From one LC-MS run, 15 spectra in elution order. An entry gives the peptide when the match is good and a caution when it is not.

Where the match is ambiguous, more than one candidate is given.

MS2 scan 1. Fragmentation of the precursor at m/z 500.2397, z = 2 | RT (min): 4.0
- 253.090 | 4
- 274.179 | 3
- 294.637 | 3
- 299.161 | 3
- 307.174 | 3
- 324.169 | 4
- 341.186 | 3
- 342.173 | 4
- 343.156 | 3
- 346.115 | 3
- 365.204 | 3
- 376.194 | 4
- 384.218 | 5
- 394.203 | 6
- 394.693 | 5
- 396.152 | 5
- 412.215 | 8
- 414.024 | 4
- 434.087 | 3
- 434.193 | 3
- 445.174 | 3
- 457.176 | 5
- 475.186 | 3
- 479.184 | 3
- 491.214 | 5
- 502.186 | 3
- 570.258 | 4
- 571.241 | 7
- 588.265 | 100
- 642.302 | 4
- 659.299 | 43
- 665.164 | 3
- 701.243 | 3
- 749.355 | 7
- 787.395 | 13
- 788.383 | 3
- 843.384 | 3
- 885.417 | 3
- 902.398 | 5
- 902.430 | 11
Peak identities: 434.193 y4; 491.214 y5 +G; 588.265 y6 +P; 294.637 y6^2; 659.299 y7 +A; 787.395 y8 +K; 394.203 y8^2; 902.430 y9 +D; 412.215 b4; 570.258 y6-18; 571.241 y6-17; 384.218 a4
Suggested sequence: PDKAPGSGDR (confidence 99%)
Cleavages seen: 6 of 9

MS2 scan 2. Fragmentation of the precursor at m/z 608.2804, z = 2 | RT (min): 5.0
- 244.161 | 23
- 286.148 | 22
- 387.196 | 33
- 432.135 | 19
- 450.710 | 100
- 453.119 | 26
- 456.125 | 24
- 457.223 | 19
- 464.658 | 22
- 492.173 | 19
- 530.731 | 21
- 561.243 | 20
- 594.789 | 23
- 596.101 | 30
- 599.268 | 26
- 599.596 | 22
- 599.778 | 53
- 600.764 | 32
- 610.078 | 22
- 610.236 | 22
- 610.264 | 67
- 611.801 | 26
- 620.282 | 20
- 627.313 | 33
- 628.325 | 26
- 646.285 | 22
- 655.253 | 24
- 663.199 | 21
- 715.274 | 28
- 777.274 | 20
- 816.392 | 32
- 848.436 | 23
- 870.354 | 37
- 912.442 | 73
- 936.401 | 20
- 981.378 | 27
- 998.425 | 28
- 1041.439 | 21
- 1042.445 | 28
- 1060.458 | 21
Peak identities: 627.313 y5; 912.442 y8 +PST; 1041.439 b10; 599.268 precursor-18^2; 599.778 precursor-17^2
Suggested sequence: SSEPSTSEVHR (confidence 40%); something else (confidence 60%)

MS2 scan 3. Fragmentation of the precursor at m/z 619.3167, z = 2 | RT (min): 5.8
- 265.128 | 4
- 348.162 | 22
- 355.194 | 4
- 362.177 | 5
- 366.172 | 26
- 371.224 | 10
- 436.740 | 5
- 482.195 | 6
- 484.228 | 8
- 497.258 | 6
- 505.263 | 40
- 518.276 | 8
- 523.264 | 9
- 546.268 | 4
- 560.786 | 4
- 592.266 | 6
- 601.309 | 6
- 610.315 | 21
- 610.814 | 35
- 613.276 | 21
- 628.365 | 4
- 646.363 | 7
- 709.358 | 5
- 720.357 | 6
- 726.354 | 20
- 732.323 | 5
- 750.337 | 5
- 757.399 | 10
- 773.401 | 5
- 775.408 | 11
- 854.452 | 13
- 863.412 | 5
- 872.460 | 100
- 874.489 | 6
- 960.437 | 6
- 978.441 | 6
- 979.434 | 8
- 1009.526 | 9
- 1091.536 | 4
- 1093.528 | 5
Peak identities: 518.276 y4; 646.363 y5 +K; 775.408 y6 +E; 872.460 y7 +P; 436.740 y7^2; 1009.526 y8 +H; 505.263 y8^2; 366.172 b3 +EVH; 592.266 b5 +PE; 720.357 b6 +K; 978.441 b8 +EE; 1091.536 b9 +L; 546.268 b9^2; 371.224 y3-18; 628.365 y5-18; 757.399 y6-18; 854.452 y7-18; 348.162 b3-18; 960.437 b8-18; 610.315 precursor-18^2; 610.814 precursor-17^2; 355.194 int. PEK; 613.276 int. PEKEE; 726.354 int. PEKEEL
Suggested sequence: EVHPEKEELK (confidence 99%)
Cleavages seen: 7 of 9

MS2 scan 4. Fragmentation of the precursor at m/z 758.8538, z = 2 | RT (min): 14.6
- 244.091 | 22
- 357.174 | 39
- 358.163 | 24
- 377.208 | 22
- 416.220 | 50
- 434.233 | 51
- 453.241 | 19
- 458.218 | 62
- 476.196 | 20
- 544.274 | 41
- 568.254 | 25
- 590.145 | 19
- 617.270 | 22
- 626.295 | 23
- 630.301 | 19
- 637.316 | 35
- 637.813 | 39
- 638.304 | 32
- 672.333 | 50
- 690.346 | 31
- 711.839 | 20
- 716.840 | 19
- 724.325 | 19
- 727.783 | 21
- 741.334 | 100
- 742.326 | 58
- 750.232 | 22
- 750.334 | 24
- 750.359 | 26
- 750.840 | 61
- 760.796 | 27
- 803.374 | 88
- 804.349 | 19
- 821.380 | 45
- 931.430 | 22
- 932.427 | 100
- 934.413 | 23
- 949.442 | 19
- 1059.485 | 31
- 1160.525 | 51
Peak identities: -
Suggested sequence: no confident match

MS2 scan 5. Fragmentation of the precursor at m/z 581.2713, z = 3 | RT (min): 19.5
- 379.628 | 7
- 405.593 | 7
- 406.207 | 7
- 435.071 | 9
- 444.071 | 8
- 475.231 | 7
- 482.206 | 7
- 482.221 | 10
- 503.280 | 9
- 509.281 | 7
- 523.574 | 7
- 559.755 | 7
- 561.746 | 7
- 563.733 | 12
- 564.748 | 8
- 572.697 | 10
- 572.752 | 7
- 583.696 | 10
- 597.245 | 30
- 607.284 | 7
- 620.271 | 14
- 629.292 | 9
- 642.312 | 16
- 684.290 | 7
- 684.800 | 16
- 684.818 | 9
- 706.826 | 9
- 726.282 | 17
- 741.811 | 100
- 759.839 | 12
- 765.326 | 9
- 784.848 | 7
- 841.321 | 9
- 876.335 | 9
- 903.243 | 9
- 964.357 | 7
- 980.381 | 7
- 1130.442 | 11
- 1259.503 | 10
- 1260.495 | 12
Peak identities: 503.280 y4; 841.321 b7; 563.733 b9^2 +RE; 620.271 b10^2 +I; 684.290 b11^2 +Q; 741.811 b12^2 +D; 482.221 b4-18; 597.245 b5-18; 726.282 b6-18; 980.381 b8-17
Suggested sequence: QIEEDED(-18.01)REIQDIK (confidence 25%); QIEEDE(-18.01)DREIQDIK (confidence 15%); QIEED(-18.01)EDREIQDIK (confidence 10%); QIEEDEDRE(-18.01)IQDIK (confidence 10%); something else (confidence 40%)
The site of the modification is ambiguous.

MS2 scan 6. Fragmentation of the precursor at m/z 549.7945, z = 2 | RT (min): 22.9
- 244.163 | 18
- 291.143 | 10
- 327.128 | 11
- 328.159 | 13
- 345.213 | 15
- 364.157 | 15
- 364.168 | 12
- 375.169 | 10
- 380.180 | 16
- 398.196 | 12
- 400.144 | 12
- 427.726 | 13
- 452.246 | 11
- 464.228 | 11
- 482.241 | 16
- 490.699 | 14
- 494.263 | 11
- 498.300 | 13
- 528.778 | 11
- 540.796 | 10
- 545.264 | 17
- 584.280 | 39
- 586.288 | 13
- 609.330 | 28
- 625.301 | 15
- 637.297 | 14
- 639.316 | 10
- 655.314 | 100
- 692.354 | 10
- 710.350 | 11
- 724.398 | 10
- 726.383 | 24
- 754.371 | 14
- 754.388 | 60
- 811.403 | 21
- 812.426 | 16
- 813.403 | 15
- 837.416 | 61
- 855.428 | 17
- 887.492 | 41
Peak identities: 244.163 y2 +PK; 345.213 y3 +T; 887.492 y8; 398.196 b4; 584.280 b5 +W; 655.314 b6 +A; 754.388 b7 +V; 855.428 b8 +T; 498.300 y5-17; 637.297 b6-18; 837.416 b8-18; 726.383 a7; 540.796 precursor-18^2
Suggested sequence: QT(-18.01)VSWAVTPK (confidence 85%); something else (confidence 15%)
Cleavages seen: 6 of 9

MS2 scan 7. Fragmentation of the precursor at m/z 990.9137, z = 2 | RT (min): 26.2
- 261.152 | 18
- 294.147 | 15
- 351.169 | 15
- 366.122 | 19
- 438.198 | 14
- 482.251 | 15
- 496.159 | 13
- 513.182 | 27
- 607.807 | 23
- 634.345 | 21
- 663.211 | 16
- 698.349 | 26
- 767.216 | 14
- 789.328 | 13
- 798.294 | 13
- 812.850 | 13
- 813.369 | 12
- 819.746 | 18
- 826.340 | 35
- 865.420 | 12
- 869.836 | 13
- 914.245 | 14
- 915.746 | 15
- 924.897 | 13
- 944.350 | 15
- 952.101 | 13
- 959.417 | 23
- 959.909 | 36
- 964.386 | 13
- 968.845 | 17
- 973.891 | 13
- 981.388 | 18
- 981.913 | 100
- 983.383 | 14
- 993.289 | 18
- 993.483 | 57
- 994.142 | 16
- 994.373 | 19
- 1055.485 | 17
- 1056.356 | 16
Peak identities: 294.147 y2 +M(+15.99)K; 351.169 y3 +G; 438.198 y4 +S; 698.349 y6 +FI; 813.369 y7 +D; 1055.485 y9 +EL; 798.294 b6; 981.913 precursor-18^2
Suggested sequence: EQC(+57.02)QDHQELDFISGM(+15.99)K (confidence 70%); something else (confidence 30%)

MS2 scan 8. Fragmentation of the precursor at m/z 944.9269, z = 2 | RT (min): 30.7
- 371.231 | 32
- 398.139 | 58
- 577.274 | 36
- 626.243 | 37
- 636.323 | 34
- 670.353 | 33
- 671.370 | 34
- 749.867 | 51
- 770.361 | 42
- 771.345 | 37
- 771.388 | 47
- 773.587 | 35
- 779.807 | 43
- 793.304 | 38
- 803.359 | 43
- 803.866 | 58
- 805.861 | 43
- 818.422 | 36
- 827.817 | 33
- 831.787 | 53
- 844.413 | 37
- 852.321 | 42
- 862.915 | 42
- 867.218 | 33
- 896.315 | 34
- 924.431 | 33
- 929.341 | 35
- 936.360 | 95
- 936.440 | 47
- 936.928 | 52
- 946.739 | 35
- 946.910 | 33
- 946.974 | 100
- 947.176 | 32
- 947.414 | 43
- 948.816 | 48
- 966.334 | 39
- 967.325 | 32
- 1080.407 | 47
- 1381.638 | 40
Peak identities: 1381.638 y12; 803.359 y14^2 +SH; 770.361 b7; 803.866 y14^2+i
Suggested sequence: PGESHYVSFDGSNHSIR (confidence 50%); something else (confidence 50%)

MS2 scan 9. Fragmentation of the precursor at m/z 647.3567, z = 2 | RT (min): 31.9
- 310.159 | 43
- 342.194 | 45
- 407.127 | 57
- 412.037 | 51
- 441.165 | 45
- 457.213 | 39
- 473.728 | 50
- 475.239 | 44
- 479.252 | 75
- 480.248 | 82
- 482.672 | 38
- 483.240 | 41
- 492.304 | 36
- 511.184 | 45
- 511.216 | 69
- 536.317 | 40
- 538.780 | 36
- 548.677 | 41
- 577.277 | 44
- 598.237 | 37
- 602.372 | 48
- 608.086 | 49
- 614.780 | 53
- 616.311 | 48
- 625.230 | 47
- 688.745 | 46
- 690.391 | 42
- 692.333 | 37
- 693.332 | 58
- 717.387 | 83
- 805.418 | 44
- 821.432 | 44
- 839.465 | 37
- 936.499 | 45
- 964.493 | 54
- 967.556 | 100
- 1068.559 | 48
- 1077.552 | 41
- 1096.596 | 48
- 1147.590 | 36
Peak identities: 967.556 y9; 692.333 b6; 805.418 b7 +I; 538.780 b10^2 +SAL; 1147.590 b11 +A; 473.728 b9-17^2
Suggested sequence: PTQHLDISALAK (confidence 60%); something else (confidence 40%)

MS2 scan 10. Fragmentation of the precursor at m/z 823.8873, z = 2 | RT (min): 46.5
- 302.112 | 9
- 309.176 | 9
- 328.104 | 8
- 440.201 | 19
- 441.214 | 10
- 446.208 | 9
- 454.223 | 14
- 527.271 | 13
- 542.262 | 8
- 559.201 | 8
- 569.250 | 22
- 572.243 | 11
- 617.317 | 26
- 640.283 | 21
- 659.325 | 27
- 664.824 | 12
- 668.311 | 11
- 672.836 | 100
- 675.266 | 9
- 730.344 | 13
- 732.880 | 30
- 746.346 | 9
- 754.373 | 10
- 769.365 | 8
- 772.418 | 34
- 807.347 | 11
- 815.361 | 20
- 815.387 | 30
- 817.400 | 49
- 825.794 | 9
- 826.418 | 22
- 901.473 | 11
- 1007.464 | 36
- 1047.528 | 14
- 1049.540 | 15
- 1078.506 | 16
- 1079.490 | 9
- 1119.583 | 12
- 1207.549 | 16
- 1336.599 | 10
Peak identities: 659.325 y6; 772.418 y7 +L; 1047.528 y9 +FQ; 672.836 y12^2 +PEA; 730.344 y13^2 +D; 302.112 b2 +WD
Suggested sequence: WDPEAFQLAESQPK as its M+1 isotope (confidence 65%); something else (confidence 35%)

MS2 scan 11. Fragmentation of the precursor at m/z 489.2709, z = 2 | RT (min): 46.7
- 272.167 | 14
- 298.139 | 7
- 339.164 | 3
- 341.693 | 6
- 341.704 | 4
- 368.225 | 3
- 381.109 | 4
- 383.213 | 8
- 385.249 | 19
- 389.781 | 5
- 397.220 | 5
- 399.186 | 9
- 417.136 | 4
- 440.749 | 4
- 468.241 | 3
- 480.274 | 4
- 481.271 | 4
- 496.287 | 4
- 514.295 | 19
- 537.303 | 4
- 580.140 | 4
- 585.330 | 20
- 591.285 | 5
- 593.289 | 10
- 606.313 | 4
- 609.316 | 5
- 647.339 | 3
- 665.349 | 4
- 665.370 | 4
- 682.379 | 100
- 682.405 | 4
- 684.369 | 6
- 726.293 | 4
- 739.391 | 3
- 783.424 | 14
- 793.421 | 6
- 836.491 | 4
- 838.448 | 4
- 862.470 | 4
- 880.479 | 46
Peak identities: 272.167 y2 +PR; 385.249 y3 +I; 514.295 y4 +E; 585.330 y5 +A; 682.379 y6 +P; 341.693 y6^2; 783.424 y7 +T; 880.479 y8 +P; 440.749 y8^2; 593.289 b6; 368.225 y3-17; 496.287 y4-18; 665.370 y6-17; 383.213 y7-18^2; 862.470 y8-18; 480.274 precursor-18^2; 399.186 int. TPAE; 609.316 int. PTPAEI
Suggested sequence: PPTPAEIPR (confidence 99%)
Cleavages seen: 7 of 8

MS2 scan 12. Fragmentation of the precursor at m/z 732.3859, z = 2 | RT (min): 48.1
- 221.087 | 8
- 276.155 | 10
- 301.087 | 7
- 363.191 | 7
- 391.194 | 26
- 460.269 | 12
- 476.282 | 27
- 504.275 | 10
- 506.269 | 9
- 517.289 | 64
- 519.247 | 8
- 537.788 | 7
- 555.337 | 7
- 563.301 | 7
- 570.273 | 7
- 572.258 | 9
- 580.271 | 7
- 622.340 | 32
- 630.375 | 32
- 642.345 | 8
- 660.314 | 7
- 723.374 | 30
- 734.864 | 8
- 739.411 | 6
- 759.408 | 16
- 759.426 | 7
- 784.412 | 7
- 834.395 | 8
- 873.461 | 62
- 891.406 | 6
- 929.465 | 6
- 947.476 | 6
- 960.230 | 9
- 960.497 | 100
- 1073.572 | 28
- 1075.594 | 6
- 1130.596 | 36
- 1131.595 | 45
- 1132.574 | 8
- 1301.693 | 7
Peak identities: 276.155 y2 +EK; 460.269 y4 +AI; 517.289 y5 +G; 630.375 y6 +I; 759.426 y7 +E; 873.461 y8 +N; 960.497 y9 +S; 1073.572 y10 +L; 1130.596 y11 +G; 622.340 y12^2 +L; 221.087 b2 +YG; 391.194 b4 +LG; 504.275 b5 +L; 834.395 b8 +SNE; 947.476 b9 +I; 642.345 y13-17^2; 929.465 b9-18; 476.282 a5; 723.374 precursor-18^2; 1131.595 y11+i
Suggested sequence: YGLGLSNEIGAIEK (confidence 99%)
Cleavages seen: 10 of 13

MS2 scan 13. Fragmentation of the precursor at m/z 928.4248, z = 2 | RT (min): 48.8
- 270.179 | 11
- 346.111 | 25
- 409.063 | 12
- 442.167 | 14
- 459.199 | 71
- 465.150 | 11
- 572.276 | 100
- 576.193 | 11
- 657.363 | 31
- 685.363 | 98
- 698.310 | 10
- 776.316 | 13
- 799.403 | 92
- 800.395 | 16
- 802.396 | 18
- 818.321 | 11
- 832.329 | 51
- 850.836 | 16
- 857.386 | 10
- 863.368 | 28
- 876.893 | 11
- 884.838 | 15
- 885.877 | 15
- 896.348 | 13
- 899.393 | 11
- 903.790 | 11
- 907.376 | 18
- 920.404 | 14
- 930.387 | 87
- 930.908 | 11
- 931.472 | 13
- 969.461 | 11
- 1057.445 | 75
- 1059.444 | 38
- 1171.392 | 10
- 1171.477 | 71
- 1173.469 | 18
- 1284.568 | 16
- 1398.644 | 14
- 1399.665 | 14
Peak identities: 832.329 y7; 1057.445 y9 +PQ; 1171.477 y10 +N; 1284.568 y11 +I; 346.111 b3 +NC(+57.02)A; 459.199 b4 +I; 572.276 b5 +L; 685.363 b6 +I; 799.403 b7 +N; 442.167 b4-17; 657.363 a6
Suggested sequence: NC(+57.02)AILINPQGPFSQC(+57.02)H (confidence 90%)
Cleavages seen: 6 of 15

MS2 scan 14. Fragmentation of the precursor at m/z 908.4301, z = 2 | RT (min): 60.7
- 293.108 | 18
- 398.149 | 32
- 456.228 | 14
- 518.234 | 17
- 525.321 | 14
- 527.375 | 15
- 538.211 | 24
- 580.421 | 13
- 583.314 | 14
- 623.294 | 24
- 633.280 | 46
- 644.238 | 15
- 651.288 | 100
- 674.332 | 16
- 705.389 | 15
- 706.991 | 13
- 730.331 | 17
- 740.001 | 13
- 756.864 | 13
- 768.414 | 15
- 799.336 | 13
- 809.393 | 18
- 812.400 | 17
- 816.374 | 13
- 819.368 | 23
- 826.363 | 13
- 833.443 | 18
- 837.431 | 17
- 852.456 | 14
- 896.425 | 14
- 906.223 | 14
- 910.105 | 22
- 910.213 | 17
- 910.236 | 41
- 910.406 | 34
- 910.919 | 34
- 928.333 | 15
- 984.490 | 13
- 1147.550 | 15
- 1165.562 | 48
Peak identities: 398.149 y3 +SEY; 812.400 y7; 1165.562 y11; 293.108 b2 +YE; 538.211 b5 +SSA; 651.288 b6 +L; 819.368 b8 +PA; 1147.550 y11-18; 633.280 b6-18; 730.331 b7-18; 623.294 a6
Suggested sequence: YESSALPAGQLTSLSEY (confidence 85%); something else (confidence 15%)
Cleavages seen: 6 of 16

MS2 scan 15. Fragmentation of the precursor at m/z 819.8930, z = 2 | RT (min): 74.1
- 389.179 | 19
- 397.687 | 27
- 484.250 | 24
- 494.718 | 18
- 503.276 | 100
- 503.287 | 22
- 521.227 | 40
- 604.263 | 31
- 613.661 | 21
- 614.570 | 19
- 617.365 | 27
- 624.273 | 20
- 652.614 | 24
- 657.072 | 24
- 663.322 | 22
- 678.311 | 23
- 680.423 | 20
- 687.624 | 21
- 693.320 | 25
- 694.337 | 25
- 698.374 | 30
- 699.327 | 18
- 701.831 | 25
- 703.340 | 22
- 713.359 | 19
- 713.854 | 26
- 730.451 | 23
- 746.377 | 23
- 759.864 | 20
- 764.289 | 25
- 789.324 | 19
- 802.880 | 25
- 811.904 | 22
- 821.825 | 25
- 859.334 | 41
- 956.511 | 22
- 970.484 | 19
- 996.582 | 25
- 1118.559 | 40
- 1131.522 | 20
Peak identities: 503.287 y4; 1118.559 y9; 746.377 y13^2; 521.227 b5; 694.337 y12-17^2; 764.289 b7-17
Suggested sequence: FSANTMEEIIENLK (confidence 25%); something else (confidence 75%)

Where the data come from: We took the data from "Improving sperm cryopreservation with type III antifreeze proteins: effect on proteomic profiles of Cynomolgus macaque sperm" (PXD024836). The enzyme used for digestion was trypsin. The peptides were measured on timsTOF Pro.